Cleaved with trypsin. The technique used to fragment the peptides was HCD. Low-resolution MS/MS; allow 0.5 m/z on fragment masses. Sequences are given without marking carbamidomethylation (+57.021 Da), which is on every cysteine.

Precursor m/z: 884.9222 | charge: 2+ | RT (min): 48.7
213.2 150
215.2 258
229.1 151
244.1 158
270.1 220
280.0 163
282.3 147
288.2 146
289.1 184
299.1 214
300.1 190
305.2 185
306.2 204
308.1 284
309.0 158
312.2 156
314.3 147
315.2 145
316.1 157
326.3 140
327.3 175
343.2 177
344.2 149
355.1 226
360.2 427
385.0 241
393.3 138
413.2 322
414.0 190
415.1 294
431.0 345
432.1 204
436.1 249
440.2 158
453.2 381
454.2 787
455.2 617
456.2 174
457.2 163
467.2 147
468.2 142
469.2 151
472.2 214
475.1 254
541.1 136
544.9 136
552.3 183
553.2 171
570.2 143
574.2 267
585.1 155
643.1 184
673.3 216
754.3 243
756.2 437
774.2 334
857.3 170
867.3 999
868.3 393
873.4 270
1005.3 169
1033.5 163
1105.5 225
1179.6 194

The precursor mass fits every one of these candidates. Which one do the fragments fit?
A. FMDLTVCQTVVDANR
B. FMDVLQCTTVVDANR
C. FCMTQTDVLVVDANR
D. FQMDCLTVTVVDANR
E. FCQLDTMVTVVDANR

Option E. Matched b and y ions stand at 7 for A, 6 for B, 7 for C, 7 for D and 11 for E.

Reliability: 0.99
Peak assignments: 289.1 = y2 | 360.2 = y3 | 475.1 = y4 | 574.2 = y5 | 673.3 = y6 | 774.2 = y7 | 873.4 = y8 | 1105.5 = y10 | 308.1 = b2 | 436.1 = b3 | 280.0 = a2